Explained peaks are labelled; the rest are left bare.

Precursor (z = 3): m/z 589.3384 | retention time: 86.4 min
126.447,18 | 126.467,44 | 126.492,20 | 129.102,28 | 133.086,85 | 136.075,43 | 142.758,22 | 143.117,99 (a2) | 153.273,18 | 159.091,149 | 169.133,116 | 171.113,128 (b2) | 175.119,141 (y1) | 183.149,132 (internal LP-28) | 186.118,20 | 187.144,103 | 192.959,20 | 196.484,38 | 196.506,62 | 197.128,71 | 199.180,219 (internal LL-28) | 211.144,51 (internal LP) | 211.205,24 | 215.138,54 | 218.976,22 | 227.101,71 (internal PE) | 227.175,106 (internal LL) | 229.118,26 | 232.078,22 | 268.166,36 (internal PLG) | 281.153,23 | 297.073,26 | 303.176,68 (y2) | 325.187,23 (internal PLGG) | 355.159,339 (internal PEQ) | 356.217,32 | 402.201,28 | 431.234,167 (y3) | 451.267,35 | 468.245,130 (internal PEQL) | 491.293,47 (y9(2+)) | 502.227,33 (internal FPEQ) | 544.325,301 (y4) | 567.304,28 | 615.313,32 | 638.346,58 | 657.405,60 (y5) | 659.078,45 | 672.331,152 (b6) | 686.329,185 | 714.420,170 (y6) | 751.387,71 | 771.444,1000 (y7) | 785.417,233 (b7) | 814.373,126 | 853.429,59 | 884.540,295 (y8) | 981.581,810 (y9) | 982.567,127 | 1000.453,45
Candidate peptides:
1. VAFPEQLPLGGLLQQR [99%]
Mods: none; Monoisotopic mass: 1764.9887 Da; Taxon: Sordaria macrospora

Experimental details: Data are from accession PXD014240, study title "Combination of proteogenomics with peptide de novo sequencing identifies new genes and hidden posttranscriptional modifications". Sample organism: Sordaria macrospora. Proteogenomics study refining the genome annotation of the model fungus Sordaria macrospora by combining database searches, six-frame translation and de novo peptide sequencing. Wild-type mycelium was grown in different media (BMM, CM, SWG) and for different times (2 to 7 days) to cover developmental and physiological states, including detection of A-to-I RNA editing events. The sample: strain: R19027 (wild type); genotype: wild type; genome: PRJNA391581; material: mycelium; time: 7 days; medium: BMM liquid medium; method: trypsin digestion, pH 8. Digest: trypsin.